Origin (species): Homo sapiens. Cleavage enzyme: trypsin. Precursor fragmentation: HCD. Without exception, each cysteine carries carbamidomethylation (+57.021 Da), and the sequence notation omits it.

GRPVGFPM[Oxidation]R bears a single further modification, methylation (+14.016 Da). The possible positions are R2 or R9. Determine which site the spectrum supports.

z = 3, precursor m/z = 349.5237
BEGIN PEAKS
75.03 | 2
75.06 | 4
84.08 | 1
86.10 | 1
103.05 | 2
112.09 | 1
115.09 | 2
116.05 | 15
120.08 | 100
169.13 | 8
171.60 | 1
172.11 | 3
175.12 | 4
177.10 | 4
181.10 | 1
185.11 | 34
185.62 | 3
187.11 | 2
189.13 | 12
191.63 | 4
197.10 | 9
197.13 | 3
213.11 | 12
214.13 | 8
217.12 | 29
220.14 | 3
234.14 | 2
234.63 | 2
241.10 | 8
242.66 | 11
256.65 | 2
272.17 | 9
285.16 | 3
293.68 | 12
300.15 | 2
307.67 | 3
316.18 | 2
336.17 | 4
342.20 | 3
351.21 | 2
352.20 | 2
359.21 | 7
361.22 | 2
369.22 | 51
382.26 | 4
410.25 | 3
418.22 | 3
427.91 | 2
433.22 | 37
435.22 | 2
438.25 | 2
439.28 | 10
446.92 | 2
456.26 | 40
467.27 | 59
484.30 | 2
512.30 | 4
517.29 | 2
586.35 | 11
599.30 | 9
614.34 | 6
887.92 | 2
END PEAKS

The site that agrees with y3++ at 217.12, y3 at 433.22 and b5 at 467.27 is R9 and not R2. The site is R9, that is, GRPVGFPM[Oxidation]R[Methyl].

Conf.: 99%
Marked peaks: R-NH3 immonium at 112.09, F immonium at 120.08, int. PV-CO at 169.13, y1-NH3 at 172.11, y1 at 189.13, b2-NH3 at 197.10, int. PV at 197.13, b2 at 214.13, y3++ at 217.12, b5++ at 234.14, y2-CH4SO at 272.17, b6++ at 307.67, y2 at 336.17, y3-CH4SO at 369.22, a4 at 382.26, b4 at 410.25, y3 at 433.22, a5 at 439.28, b5 at 467.27, a6 at 586.35, b6 at 614.34